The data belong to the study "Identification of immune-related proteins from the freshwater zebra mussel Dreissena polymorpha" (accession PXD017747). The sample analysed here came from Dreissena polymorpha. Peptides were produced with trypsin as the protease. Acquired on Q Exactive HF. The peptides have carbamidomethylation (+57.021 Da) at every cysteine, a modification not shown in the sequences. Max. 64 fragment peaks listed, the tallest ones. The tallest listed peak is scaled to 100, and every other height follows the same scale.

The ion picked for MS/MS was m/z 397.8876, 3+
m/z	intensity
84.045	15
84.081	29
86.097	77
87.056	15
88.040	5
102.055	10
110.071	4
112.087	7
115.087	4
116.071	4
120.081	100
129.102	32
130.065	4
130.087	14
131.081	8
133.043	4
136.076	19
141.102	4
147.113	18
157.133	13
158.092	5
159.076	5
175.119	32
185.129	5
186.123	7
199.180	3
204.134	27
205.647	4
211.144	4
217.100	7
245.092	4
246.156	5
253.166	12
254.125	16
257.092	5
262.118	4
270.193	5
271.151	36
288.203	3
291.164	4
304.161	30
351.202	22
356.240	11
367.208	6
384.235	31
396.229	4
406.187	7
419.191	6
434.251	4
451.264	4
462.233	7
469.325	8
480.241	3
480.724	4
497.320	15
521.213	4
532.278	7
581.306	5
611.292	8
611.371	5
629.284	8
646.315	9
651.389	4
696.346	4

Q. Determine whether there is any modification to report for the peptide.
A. No, there is none to report.

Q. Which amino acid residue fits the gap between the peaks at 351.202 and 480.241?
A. The observed gap, 129.039, agrees with the residue mass of glutamate (E), 129.043.

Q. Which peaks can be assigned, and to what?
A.
  147.11 y1 +K
  204.13 y2 +G
  351.20 y3 +F
  480.24 y4 +E
  271.15 b2 +NR
  384.24 b3 +L
  497.32 b4 +I
  129.10 y1-H2O
  130.09 y1-NH3
  186.12 y2-H2O
  462.23 y4-H2O
  254.13 b2-NH3
  367.21 b3-NH3
  87.06 a1
  356.24 a3
  469.33 a4
  270.19 int RL
  84.05 imm E-H2O
  84.08 imm K-NH3
  86.10 imm L/I
  102.06 imm E
  112.09 imm R-NH3
  120.08 imm F

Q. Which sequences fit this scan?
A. {"NRLINTEFGK": "99%"}

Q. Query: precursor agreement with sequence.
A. The m/z calculates to 397.8875, so the error is +0.2 ppm.

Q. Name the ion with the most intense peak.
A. The peak at m/z 120.081 is assigned to imm F, which represents the immonium ion of phenylalanine.